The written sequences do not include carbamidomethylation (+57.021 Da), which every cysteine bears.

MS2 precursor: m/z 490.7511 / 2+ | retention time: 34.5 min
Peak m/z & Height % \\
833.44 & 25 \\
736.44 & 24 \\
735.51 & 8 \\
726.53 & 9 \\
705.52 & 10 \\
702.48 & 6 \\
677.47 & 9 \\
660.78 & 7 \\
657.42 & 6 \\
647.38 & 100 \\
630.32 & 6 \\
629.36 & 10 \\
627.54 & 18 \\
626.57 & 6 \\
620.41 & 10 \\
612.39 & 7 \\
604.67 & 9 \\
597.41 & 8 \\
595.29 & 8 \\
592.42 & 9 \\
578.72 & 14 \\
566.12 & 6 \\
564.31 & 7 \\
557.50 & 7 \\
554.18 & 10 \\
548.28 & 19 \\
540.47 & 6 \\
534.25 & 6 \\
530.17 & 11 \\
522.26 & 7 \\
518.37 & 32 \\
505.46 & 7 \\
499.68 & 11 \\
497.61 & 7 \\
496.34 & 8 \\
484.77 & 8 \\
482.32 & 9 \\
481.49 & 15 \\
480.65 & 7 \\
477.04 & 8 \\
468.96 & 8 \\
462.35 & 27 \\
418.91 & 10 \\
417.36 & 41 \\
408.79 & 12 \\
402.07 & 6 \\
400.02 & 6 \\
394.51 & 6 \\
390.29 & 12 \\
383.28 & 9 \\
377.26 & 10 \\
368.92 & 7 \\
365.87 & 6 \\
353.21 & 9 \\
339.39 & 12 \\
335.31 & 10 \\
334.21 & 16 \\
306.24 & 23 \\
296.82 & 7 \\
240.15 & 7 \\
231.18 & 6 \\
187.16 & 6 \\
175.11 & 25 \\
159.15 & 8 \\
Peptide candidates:
  FWEKNTR: 99%
PTMs: none | Chemical formula: C45H65N13O12 | Theoretical neutral mass: 979.4876 Da | Precursor mass error: +0.1 ppm | Explained intensity: 38% | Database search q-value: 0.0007 | Protein match: Succinate dehydrogenase cytochrome b560 subunit, mitochondrial (SDHC, A0A6J0TX06) | Position in protein: 41-47 | Organism: Pogona vitticeps | Measured neutral mass: 979.488 Da | Order not fixed by the main ion series: none
Ion assignments:
175.11,y1
390.29,y3
518.37,y4
647.38,y5
833.44,y6
417.36,y6^2
334.21,b2
705.52,b5
629.36,y5-H2O
306.24,a2
159.15,imm(W)

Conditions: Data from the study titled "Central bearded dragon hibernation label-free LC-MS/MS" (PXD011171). Origin (species): Pogona vitticeps. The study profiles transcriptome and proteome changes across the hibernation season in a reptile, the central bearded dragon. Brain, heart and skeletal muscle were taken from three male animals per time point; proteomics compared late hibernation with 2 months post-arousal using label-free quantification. Proteolysis: trypsin. The mass spectrometer was Orbitrap Fusion Lumos. Fragment m/z values are accurate only to about 0.5.